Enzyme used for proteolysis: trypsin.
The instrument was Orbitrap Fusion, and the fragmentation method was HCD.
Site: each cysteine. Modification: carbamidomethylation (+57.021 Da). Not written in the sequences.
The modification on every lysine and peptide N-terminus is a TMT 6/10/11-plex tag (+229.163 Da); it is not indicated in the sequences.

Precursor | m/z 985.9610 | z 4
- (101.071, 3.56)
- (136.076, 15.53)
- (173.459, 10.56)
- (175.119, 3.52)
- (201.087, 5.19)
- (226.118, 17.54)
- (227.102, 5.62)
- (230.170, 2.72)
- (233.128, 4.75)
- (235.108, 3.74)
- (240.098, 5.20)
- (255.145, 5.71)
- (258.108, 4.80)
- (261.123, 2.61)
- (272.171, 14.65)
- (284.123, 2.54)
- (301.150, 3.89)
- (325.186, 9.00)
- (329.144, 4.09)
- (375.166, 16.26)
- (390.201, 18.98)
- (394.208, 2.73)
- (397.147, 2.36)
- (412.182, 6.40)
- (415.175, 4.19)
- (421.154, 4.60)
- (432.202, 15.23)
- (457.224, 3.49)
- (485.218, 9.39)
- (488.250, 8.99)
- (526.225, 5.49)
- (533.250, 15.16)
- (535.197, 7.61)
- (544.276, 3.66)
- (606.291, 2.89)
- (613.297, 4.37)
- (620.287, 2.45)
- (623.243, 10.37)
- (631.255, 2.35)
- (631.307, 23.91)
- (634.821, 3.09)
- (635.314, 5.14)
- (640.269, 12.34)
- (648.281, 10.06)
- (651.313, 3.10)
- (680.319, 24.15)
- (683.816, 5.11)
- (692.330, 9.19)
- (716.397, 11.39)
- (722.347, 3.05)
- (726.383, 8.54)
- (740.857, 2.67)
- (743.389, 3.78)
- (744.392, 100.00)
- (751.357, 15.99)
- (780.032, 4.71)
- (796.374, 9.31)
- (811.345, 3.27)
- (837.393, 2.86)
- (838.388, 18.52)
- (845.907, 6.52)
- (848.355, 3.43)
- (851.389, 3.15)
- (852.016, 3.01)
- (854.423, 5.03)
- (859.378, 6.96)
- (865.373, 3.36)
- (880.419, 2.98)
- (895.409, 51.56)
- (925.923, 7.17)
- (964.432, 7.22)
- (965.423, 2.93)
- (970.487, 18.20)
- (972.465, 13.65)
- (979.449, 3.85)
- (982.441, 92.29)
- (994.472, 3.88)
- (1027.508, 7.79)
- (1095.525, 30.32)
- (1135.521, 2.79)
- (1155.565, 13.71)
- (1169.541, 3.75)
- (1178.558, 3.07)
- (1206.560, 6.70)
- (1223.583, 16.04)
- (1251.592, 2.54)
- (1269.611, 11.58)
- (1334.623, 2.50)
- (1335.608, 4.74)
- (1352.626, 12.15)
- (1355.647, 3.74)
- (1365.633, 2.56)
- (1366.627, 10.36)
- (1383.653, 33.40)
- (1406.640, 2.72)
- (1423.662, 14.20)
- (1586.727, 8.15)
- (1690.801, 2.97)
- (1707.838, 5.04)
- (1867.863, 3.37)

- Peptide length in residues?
  Length: 33 residues.

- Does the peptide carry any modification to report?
  No modification to report.

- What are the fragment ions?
  175.119	y1 +R
272.171	y2 +P
432.202	y3 +C
533.250	y4 +T
680.319	y5 +F
751.357	y6 +A
838.388	y7 +S
895.409	y8 +G
982.441	y9 +S
1095.525	y10 +L
1223.583	y11 +Q
1352.626	y12 +E
1423.662	y13 +A
1586.727	y14 +Y
390.201	b1 +C
544.276	b3 +PG
631.307	b4 +S
744.392	b5 +L
970.487	b7 +PE
1027.508	b8 +G
1155.565	b9 +Q
1269.611	b10 +N
1383.653	b11 +N
1707.838	b14 +PQV
1867.863	b15 +C
255.145	y2-NH3
415.175	y3-NH3
964.432	y9-H2O
965.423	y9-NH3
1206.560	y11-NH3
1334.623	y12-H2O
1335.608	y12-NH3
1406.640	y13-NH3
613.297	b4-H2O
726.383	b5-H2O
1251.592	b10-H2O
1365.633	b11-H2O
1366.627	b11-NH3
1690.801	b14-NH3
716.397	a5
201.087	internal-AE
226.118	internal-PQ
227.102	internal-PE
233.128	internal-PY-CO
235.108	internal-YA
240.098	internal-EQ-H2O
258.108	internal-EQ
261.123	internal-PY
284.123	internal-PEG
325.186	internal-PQV
329.144	internal-AEQ
375.166	internal-PYN
412.182	internal-PEGQ
421.154	internal-CPY
485.218	internal-PQVC
488.250	internal-PYNL
526.225	internal-PEGQN
535.197	internal-CPYN
640.269	internal-PEGQNN
651.313	internal-PYNLY
722.347	internal-PYNLYA
101.071	Q immonium
136.076	Y immonium
230.170	cleaved tag

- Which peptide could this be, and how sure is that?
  {"CPGSLPEGQNNPQVCPYNLYAEQLSGSAFTCPR": 0.99}

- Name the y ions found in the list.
  y1, y2, y3, y4, y5, y6, y7, y8, y9, y10, y11, y12, y13 and y14.

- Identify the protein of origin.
  Homogentisate 1,2-dioxygenase (HGD, Q93099), residues 21 to 53.

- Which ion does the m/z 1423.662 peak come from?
  For m/z 1423.662, the assignment is y13: the last 13 residues (AEQLSGSAFTCPR), charge 1+.

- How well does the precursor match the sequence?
  Theoretical m/z = 985.9618, thus error = -0.8 ppm.